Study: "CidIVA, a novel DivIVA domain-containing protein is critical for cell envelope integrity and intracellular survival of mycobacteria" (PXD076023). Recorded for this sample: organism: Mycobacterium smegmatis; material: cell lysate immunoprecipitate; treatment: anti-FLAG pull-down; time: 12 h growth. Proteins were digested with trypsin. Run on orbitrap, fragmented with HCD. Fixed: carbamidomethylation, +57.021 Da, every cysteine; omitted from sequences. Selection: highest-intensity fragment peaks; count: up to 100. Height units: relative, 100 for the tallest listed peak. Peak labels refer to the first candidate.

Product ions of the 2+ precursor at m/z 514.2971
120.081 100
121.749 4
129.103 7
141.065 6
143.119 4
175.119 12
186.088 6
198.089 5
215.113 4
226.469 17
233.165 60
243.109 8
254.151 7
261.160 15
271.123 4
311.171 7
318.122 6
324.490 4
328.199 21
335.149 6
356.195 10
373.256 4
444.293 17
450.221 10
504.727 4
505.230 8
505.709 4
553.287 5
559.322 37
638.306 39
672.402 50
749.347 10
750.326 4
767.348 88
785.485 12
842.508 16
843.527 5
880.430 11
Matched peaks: 175.119: y1; 186.088: b3; 215.113: a4; 243.109: b4; 328.199: a5; 356.195: b5; 373.256: y3; 444.293: y4; 559.322: y5; 672.402: y6; 785.485: y7; 842.508: y8
Sequence: GGAGLIDAVVR
Probability: 99%
Next best: none
PTMs: none | Molecular formula: C44H78N14O14 | Monoisotopic mass: 1026.5822 Da | Precursor error: -2.5 ppm | Intensity explained: 31% | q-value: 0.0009 | Precursor neutral mass: 1026.580 Da | Order not fixed by the main ion series: G1-A3